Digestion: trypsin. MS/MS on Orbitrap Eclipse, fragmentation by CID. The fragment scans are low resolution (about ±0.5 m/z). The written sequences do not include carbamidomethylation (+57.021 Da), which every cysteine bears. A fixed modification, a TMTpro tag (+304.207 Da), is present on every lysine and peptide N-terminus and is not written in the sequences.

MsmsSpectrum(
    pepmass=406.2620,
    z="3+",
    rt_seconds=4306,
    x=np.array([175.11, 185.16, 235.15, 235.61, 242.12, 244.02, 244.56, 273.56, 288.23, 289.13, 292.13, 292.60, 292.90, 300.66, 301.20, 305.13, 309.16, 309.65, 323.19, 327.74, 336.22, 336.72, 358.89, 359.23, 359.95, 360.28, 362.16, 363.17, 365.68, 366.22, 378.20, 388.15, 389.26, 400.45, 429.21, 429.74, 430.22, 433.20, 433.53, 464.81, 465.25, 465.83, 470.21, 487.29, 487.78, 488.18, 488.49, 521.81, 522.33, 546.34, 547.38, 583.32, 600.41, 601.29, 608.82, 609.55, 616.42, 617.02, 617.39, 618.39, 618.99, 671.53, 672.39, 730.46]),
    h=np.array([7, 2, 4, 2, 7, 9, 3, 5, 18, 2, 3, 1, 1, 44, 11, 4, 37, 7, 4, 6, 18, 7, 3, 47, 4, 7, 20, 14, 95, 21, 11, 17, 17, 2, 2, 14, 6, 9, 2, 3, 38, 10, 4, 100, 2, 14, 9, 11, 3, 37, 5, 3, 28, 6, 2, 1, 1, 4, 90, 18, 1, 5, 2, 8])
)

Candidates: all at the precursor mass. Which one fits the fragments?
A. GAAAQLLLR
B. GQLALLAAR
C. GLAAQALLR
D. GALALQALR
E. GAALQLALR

(D)
Compare the matched b and y ions: 4 for A, 3 for B, 9 for C, 14 for D and 8 for E.

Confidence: firm
Peak identities: 175.11: y1 +R, 288.23: y2 +L, 359.23: y3 +A, 487.29: y4 +Q, 244.02: y4 2+, 600.41: y5 +L, 300.66: y5 2+, 671.53: y6 +A, 336.22: y6 2+, 362.16: b1 +G, 433.20: b2 +A, 546.34: b3 +L, 617.39: b4 +A, 309.16: b4 2+, 730.46: b5 +L, 365.68: b5 2+, 429.74: b6 2+ +Q, 465.25: b7 2+ +A, 521.81: b8 2+ +L, 583.32: y5-NH3, 547.38: b3 isotope, 601.29: y5 isotope, 618.39: b4 isotope, 672.39: y6 isotope